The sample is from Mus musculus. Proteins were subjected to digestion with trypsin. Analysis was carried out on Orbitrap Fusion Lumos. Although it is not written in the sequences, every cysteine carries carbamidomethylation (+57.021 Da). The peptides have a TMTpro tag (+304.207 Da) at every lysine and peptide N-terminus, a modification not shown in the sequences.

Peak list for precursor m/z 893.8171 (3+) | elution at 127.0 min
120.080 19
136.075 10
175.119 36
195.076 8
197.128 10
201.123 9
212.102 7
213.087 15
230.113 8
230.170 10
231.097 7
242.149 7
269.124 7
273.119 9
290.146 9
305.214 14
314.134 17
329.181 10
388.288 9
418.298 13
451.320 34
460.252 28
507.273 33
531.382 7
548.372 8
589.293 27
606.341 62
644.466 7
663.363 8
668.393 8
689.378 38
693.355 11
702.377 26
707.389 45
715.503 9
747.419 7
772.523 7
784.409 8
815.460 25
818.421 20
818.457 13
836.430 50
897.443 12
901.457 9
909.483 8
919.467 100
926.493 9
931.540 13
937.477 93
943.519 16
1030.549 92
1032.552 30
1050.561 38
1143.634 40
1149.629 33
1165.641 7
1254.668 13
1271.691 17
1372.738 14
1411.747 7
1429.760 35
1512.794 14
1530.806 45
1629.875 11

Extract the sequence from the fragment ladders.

The 3+ precursor ion, m/z 893.8171, has neutral mass 2678.429 Da.

Reading from the C-terminal end, the y series starts at water plus a proton (19.018):
y1 175.119: +156.101 = R
y2 290.146: +115.027 = D
y4 460.252: +170.106 = possibly A + V, or G + L/I
y5 589.293: +129.041 = E
y6 702.377: +113.084 = L/I
y7 815.460: +113.083 = L/I
y8 943.519: +128.059 = Q
y9 1030.549: +87.030 = S
y10 1143.634: +113.085 = L/I
y11 1271.691: +128.057 = Q
y12 1372.738: +101.047 = T
y13 1429.760: +57.022 = G
y14 1530.806: +101.046 = T
y15 1629.875: +99.069 = V
From the final y ion to the full peptide (MH+): 1049.56 = a gap, left open

We read the b series from the N-terminus, starting from a proton (1.007):
b2 507.273: +506.266 = possibly A + M, or D + S, after taking off the terminal +304.21
b3 606.341: +99.068 = V
b4 707.389: +101.048 = T
b5 836.430: +129.041 = E
b6 937.477: +101.047 = T
b7 1050.561: +113.084 = L/I
b8 1149.629: +99.068 = V

Reading, N- to C-terminus: [gap 506.266]VTETLVTGTQLSQLLE[gap 170.106]DR (unresolved stretches are given as masses). Leu and Ile weigh the same, so both are written L.

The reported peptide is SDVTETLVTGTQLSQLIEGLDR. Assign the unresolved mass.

506.266 Da is [TMTpro]-SD, whose residues add up to 506.266.
170.106 Da is GL, whose residues add up to 170.106.
Total: 2678.430 Da calculated, 2678.429 Da from the precursor.

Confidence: almost certain, 99%
Fragment assignments: 175.119 = y(1), 290.146 = y(2), 460.252 = y(4), 589.293 = y(5), 702.377 = y(6), 815.460 = y(7), 943.519 = y(8), 1030.549 = y(9), 1143.634 = y(10), 1271.691 = y(11), 1372.738 = y(12), 1429.760 = y(13), 1530.806 = y(14), 1629.875 = y(15), 507.273 = b(2), 606.341 = b(3), 707.389 = b(4), 836.430 = b(5), 937.477 = b(6), 1050.561 = b(7), 1149.629 = b(8), 273.119 = y(2)-NH3, 926.493 = y(8)-NH3, 1254.668 = y(11)-NH3, 1411.747 = y(13)-H2O, 1512.794 = y(14)-H2O, 689.378 = b(4)-H2O, 818.421 = b(5)-H2O, 919.467 = b(6)-H2O, 1032.552 = b(7)-H2O, 909.483 = a(6), 201.123 = VT internal, 212.102 = TQ-H2O internal, 213.087 = TE-H2O internal, 230.113 = TQ internal, 231.097 = TE internal, 242.149 = QL internal, 329.181 = QLS internal, 305.214 = whole tag